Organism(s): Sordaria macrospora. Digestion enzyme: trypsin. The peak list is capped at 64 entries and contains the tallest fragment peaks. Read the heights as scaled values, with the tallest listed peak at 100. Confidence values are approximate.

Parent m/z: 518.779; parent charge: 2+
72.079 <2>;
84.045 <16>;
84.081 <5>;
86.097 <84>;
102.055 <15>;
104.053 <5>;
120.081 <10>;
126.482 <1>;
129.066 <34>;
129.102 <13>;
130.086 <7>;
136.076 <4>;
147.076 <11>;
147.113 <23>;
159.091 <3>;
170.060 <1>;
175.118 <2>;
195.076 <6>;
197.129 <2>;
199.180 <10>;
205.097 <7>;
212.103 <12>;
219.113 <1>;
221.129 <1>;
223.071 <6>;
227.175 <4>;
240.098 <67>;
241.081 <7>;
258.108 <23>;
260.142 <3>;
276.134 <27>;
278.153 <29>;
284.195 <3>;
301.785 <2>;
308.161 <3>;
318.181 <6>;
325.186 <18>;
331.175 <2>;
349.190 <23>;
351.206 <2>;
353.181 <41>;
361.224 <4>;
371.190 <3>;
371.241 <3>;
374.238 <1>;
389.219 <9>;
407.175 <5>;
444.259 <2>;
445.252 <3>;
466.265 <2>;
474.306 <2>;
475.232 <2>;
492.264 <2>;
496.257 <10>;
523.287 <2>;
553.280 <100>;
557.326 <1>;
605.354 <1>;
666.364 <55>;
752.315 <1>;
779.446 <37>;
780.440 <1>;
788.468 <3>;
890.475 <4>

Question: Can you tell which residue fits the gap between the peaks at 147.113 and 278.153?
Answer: A difference of 131.040 is observed; it matches methionine (M), residue mass 131.040.

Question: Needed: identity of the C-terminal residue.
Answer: K, that is, lysine.

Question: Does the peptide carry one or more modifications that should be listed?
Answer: No, nothing to report.

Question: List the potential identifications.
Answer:
* EQLLGFAMK (0.99)

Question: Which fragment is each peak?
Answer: 84.045 imm E-H2O | 84.081 imm K-NH3 | 86.097 imm L/I | 102.055 a_1 | 104.053 imm M | 120.081 imm F | 129.102 y_1-H2O | 130.086 y_1-NH3 | 147.113 y_1 | 199.180 internal-LL-CO | 205.097 internal-GF | 219.113 internal-FA | 227.175 internal-LL | 240.098 b_2-H2O | 241.081 b_2-NH3 | 258.108 b_2 | 260.142 y_2-H2O | 276.134 internal-GFA | 278.153 y_2 | 284.195 internal-LLG | 318.181 internal-LGF | 349.190 y_3 | 353.181 b_3-H2O | 371.190 b_3 | 389.219 internal-LGFA | 407.175 internal-GFAM | 466.265 b_4-H2O | 496.257 y_4 | 523.287 b_5-H2O | 553.280 y_5 | 666.364 y_6 | 779.446 y_7 | 890.475 y_8-NH3

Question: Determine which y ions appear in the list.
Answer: y1, y2, y3, y4, y5, y6 and y7.

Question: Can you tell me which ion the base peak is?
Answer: The signal at m/z 553.280 is annotated y_5: the last 5 residues (GFAMK), charge 1+.

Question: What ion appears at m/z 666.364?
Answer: The signal at m/z 666.364 corresponds to y_6, namely the last 6 residues (LGFAMK), charge 1+.

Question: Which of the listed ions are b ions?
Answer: b2 and b3.